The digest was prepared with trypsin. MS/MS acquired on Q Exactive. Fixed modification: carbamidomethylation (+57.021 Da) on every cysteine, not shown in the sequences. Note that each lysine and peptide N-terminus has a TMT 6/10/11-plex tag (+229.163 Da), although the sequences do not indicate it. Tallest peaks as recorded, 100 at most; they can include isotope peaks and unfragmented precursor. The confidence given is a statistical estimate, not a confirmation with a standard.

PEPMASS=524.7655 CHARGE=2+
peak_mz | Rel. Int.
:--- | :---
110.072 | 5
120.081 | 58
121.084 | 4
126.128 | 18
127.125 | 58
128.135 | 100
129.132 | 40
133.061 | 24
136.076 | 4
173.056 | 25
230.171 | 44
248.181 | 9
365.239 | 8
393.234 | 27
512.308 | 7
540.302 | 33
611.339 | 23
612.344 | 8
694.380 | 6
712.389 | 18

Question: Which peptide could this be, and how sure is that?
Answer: YFATFGN
How sure: 99%

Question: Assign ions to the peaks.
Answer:
y1	133.06
b1	393.23
b2	540.30
b3	611.34
b4	712.39
y2-17	173.06
b4-18	694.38
a1	365.24
a2	512.31
immonium F	120.08
immonium Y	136.08
whole tag	230.17
tag reporter	126.13
tag reporter	127.13
tag reporter	128.14
tag reporter	129.13
immonium F isotope	121.08
b3 isotope	612.34

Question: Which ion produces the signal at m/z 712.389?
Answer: Peak at m/z 712.389, assigned b4: the first 4 residues (YFAT), charge 1+.

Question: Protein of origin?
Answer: Hemoglobin subunit beta-1 (ba1, Q90486), residues 42 to 48 (not unique: other genes encoding it, 1).